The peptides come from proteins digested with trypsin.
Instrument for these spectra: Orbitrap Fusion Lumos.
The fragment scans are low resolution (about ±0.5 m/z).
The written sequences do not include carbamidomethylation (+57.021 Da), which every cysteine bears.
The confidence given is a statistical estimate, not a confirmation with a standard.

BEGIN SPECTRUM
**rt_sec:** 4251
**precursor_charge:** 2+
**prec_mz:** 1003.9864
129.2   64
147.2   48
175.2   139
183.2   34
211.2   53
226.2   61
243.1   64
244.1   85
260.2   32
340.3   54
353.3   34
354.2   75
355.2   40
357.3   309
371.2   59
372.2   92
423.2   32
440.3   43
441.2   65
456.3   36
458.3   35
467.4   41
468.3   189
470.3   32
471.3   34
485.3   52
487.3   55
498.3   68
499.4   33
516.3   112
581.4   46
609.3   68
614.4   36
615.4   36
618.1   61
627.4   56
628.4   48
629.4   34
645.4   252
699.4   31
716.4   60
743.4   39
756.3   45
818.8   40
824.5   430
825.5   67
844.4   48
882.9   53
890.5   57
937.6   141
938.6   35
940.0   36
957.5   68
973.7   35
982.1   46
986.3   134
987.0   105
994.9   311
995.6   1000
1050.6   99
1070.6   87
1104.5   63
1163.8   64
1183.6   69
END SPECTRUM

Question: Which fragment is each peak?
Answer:
mz,ion
175.2,y1
516.3,y4
645.4,y5
940.0,y15 2+
243.1,b2
458.3,b4
498.3,y4-H2O
743.4,y6-NH3
890.5,y7-NH3
1104.5,y9-NH3
226.2,b2-NH3
353.3,b3-H2O
354.2,b3-NH3
440.3,b4-H2O
441.2,b4-NH3
756.3,b6-NH3
994.9,p-H2O 2+

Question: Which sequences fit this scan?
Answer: QNQSWEITLFDEQGRR 99%

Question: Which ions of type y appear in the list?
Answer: y1, y4, y5 and y15.

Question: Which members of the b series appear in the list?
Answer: b2 and b4.

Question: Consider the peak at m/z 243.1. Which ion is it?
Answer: m/z 243.1: b2, the first 2 residues (QN), charge 1+.